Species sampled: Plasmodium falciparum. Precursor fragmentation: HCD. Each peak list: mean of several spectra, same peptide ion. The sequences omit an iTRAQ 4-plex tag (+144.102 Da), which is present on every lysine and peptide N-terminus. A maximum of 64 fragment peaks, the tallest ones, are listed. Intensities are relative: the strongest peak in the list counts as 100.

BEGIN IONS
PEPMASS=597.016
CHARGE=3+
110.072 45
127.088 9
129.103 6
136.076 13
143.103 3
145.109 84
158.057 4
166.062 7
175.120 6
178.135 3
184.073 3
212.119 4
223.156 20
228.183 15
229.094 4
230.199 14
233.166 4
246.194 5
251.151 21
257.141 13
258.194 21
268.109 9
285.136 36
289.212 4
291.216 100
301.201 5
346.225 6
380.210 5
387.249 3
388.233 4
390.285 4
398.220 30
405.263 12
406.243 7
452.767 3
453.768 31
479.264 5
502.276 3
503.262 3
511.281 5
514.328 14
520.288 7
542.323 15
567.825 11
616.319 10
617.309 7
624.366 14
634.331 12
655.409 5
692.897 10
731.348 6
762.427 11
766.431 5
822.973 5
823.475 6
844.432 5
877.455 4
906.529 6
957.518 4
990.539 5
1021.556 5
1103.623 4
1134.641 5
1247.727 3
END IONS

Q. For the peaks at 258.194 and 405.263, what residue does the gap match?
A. The gap equals 147.069 and corresponds to phenylalanine (F), which has a residue mass of 147.068.

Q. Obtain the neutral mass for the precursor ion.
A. That works out to 1788.026 Da: (m/z − 1.00728) × 3.

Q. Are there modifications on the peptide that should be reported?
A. Nope.

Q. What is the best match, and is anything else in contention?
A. LFHLIDKNNDK
Certainty: 99%

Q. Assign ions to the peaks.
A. 110.072: H immonium, 145.109: tag ion, 223.156: internal-HL-CO, 229.094: internal-NN, 230.199: a1, 251.151: internal-HL, 257.141: internal-FH-CO, 258.194: b1, 285.136: internal-FH, 291.216: y1, 387.249: b2-H2O, 388.233: y2-H2O, 398.220: internal-FHL, 405.263: b2, 406.243: y2, 453.768: y5^2, 479.264: internal-HLID, 502.276: y3-H2O, 503.262: y3-NH3, 511.281: y6^2, 514.328: a3, 520.288: y3, 542.323: b3, 567.825: y7^2, 616.319: y4-H2O, 617.309: y4-NH3, 624.366: y8^2, 634.331: y4, 655.409: b4, 692.897: y9^2, 766.431: y10^2, 906.529: y5, 1021.556: y6, 1134.641: y7, 1247.727: y8

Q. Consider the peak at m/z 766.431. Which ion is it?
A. Peak m/z 766.431 -> y10^2: the last 10 residues (FHLIDKNNDK), charge 2+.

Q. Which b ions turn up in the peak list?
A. b1, b2, b3 and b4.